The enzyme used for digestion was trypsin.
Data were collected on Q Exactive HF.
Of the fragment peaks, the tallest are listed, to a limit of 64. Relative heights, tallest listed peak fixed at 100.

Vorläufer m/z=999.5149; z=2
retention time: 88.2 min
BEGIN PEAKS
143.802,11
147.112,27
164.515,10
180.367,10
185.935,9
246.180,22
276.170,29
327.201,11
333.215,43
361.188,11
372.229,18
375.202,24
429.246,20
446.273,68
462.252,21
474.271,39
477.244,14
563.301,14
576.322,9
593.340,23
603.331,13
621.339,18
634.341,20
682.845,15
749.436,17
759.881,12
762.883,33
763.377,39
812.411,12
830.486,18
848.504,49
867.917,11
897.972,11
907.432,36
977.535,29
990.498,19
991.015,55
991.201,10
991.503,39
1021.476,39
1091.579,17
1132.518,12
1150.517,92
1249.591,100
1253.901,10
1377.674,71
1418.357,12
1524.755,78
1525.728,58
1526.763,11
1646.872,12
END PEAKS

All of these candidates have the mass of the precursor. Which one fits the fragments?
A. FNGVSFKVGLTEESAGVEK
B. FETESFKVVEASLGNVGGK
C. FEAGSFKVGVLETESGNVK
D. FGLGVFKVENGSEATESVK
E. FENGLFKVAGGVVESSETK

(D)

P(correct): 99%
Labelled peaks:
y1 +K: 147.112
y2 +V: 246.180
y3 +S: 333.215
y4 +E: 462.252
y5 +T: 563.301
y6 +A: 634.341
y7 +E: 763.377
y9 +GS: 907.432
y10 +N: 1021.476
y11 +E: 1150.517
y12 +V: 1249.591
y13 +K: 1377.674
y14 +F: 1524.755
y14²⁺: 762.883
y15²⁺ +V: 812.411
b4: 375.202
b5 +V: 474.271
b6 +F: 621.339
b7 +K: 749.436
b8 +V: 848.504
b9 +E: 977.535
b10 +N: 1091.579
b13²⁺ +GSE: 682.845
y11-H2O: 1132.518
b6-H2O: 603.331
b8-H2O: 830.486
b15-H2O²⁺: 759.881
b17-H2O²⁺: 867.917
a5: 446.273
a6: 593.340
prec-H2O²⁺: 990.498
int FK: 276.170
int GLGV: 327.201